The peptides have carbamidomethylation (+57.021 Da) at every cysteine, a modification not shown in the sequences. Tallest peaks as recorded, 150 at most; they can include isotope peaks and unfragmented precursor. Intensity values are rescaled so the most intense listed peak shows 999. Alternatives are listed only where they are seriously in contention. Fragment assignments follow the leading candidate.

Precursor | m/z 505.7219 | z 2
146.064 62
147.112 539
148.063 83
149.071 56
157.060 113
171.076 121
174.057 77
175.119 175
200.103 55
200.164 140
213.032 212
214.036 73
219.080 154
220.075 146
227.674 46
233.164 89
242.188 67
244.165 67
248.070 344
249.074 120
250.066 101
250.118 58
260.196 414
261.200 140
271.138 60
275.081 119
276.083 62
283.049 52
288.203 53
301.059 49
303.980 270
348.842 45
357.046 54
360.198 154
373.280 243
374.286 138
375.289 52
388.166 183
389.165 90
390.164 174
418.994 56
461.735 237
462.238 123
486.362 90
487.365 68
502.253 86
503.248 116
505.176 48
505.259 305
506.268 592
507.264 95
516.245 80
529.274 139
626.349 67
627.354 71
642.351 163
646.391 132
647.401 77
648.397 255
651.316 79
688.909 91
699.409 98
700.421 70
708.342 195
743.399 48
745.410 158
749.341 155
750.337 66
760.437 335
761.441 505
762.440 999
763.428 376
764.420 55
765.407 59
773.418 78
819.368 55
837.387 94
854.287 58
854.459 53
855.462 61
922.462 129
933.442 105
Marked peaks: 175.119 (y1), 360.198 (y4), 651.316 (y7), 708.342 (y8), 837.387 (y9), 174.057 (b1), 819.368 (y9-H2O), 146.064 (a1)
Candidate peptides:
1) (+42.01)-MEGGSFGAGR [90%]
Molecular formula: C41H63N13O15S; Theoretical neutral mass: 1009.4287 Da; Share of listed intensity explained: 7%; Backbone bonds with an ion: 5 of 9; Organism: Bos taurus; Neutral mass: 1009.429 Da; Order taken from the database: G4-F6, G7-G9
Probable co-eluting peptide: SCNCLLLK/2 at m/z 504.25, with 147.112 (y1), 248.070 (b2), 260.196 (y2), 373.280 (y3), 486.362 (y4), 646.391 (y5), 760.437 (y6)

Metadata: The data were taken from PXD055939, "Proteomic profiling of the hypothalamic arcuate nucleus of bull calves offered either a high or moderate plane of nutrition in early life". Taxon: Bos taurus. The study asks how a high versus moderate plane of nutrition from 2 to 12 weeks of age affects the proteome of the hypothalamic arcuate nucleus in dairy bull calves, in the context of earlier reproductive development. Arcuate nucleus tissue was collected at 12 weeks of age from calves in both diet groups and analysed by label-free proteomics, alongside miRNA and mRNA sequencing. Proteins were subjected to digestion with trypsin. Fragmentation by HCD; spectra measured on Q Exactive HF.